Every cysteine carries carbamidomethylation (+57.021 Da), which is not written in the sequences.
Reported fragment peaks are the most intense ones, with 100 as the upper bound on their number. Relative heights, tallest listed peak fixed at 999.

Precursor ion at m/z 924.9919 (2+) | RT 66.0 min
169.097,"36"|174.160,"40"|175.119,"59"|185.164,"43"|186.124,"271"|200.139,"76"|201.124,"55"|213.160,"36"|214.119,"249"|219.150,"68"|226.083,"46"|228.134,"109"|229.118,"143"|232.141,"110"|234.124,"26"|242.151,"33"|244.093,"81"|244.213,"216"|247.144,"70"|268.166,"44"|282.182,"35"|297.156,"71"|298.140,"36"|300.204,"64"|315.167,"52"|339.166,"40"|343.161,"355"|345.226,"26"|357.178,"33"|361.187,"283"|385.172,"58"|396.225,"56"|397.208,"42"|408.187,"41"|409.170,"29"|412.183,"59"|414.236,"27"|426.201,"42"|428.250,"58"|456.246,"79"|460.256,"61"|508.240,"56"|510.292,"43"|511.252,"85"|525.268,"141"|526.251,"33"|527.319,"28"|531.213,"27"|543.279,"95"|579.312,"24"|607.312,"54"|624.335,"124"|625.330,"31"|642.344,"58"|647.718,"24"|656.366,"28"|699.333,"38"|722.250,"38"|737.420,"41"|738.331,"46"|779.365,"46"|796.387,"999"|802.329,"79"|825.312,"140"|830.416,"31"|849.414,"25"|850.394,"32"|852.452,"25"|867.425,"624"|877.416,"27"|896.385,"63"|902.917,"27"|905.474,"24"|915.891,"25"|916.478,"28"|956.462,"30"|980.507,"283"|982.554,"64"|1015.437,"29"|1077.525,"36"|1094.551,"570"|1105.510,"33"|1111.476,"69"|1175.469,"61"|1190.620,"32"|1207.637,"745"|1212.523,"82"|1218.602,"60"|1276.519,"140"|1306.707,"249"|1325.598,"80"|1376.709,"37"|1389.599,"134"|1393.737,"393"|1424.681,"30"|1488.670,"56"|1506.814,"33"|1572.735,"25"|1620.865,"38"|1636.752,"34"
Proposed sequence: VENLSVLNLAPGCHIGR (secure, 99%)
Monoisotopic mass: 1847.9676 Da
Backbone bonds with an ion: 13 of 16
Stretches of unproven order: V1-E2, G12-H14
Matched peaks:
m/z 169.10: int. AP
m/z 175.12: y1
m/z 185.16: int. VL-CO
m/z 200.14: int. NL-CO
m/z 201.12: a2
m/z 213.16: int. VL
m/z 226.08: int. EN-H2O
m/z 228.13: int. NL
m/z 229.12: b2
m/z 232.14: y2
m/z 244.09: int. EN
m/z 282.18: int. LAP
m/z 315.17: a3
m/z 339.17: int. ENL-H2O
m/z 343.16: b3
m/z 345.23: y3
m/z 357.18: int. ENL
m/z 396.23: int. NLAP
m/z 414.24: int. NLSV
m/z 428.25: a4
m/z 456.25: b4
m/z 525.27: b5-H2O
m/z 526.25: b5-NH3
m/z 543.28: b5
m/z 624.34: b6-H2O
m/z 642.34: b6
m/z 699.33: y6
m/z 737.42: b7-H2O
m/z 779.37: y7-NH3
m/z 796.39: y7
m/z 850.39: y8-NH3
m/z 852.45: b8-NH3
m/z 867.43: y8
m/z 916.48: parent-NH3^2+
m/z 980.51: y9
m/z 982.55: b9
m/z 1077.53: y10-NH3
m/z 1094.55: y10
m/z 1207.64: y11
m/z 1306.71: y12
m/z 1376.71: y13-NH3
m/z 1393.74: y13
m/z 1506.81: y14
m/z 1620.87: y15

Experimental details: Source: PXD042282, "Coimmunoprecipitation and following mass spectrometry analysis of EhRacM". The specimen is from Entamoeba histolytica HM-1:IMSS. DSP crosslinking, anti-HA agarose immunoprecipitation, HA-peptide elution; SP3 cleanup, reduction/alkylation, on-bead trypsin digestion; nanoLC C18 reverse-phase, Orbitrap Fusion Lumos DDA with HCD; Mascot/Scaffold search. Sample details: strain: HM-1:IMSS; material: trophozoites; genotype: HA-EhRacM overexpression; treatment: DSP crosslinking; medium: BIS medium; extract: anti-HA co-immunoprecipitation eluate. Cleaved with trypsin. The measurements were made on Orbitrap Fusion Lumos.